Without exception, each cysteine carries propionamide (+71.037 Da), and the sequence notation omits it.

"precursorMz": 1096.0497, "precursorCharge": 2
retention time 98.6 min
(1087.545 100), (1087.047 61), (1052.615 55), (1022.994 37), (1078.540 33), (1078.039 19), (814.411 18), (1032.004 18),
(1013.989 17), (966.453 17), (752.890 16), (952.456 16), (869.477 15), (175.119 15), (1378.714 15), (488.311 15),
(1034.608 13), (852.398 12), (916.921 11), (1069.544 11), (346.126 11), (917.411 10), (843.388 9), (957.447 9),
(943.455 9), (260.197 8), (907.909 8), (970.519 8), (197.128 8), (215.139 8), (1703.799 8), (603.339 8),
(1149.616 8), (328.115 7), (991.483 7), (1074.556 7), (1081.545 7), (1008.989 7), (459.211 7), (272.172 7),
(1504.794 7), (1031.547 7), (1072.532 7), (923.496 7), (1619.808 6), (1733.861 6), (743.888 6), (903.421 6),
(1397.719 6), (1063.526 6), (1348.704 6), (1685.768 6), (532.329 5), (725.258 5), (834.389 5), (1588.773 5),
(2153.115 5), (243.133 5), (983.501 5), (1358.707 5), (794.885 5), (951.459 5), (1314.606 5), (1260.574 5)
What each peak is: none made
Interpretation: no peptide assigned

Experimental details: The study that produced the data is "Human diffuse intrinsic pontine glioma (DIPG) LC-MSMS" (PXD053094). Organism: Homo sapiens. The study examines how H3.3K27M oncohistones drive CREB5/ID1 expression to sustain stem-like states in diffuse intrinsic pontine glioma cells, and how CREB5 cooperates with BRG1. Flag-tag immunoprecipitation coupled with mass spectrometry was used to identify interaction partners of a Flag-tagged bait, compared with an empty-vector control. Sample details: material: anti-Flag immunoprecipitate from whole-cell lysate; extract: Flag affinity pull-down, SDS-PAGE gel bands. Cleaved with trypsin. Spectra were recorded on Q Exactive HF using HCD fragmentation.